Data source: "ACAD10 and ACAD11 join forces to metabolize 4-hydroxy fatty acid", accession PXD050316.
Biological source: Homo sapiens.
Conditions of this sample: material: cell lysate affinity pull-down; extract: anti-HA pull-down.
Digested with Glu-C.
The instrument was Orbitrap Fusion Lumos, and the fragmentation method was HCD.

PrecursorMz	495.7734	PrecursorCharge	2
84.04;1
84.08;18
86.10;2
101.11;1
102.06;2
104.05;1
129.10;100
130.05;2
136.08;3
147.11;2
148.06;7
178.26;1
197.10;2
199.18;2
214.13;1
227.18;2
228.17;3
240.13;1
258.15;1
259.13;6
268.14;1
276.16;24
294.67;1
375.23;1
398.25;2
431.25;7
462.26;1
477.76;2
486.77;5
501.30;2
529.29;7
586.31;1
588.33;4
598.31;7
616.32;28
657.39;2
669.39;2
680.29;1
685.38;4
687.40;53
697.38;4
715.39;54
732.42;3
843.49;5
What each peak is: y1+ at 148.06, y2+ at 276.16, y3+ at 375.23, y4+ at 462.26, b2+ at 214.13, b4+ at 398.25, b5+ at 529.29, b6+ at 616.32, b7+ at 715.39, b8+ at 843.49, y1-H2O+ at 130.05, y2-H2O+ at 258.15, y2-NH3+ at 259.13, b2-NH3+ at 197.10, b3-NH3+ at 268.14, b6-H2O+ at 598.31, b7-H2O+ at 697.38, a5+ at 501.30, a6+ at 588.33, a7+ at 687.40, precursor-H2O++ at 486.77, int. VK at 228.17, Imm-E-H2O at 84.04, Imm-K-NH3 at 84.08, Imm-L/I at 86.10, Imm-K at 101.11, Imm-E at 102.06, Imm-M at 104.05
Peptide: GRALMSVKE (prob. 0.99)
Modifications: none; Share of listed intensity explained: 65%; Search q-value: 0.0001; Protein: Probable ATP-dependent RNA helicase DDX41 (DDX41, Q9UJV9); Taxon: Homo sapiens; Neutral mass: 989.532 Da; Order taken from the database: G1-R2, A3-L4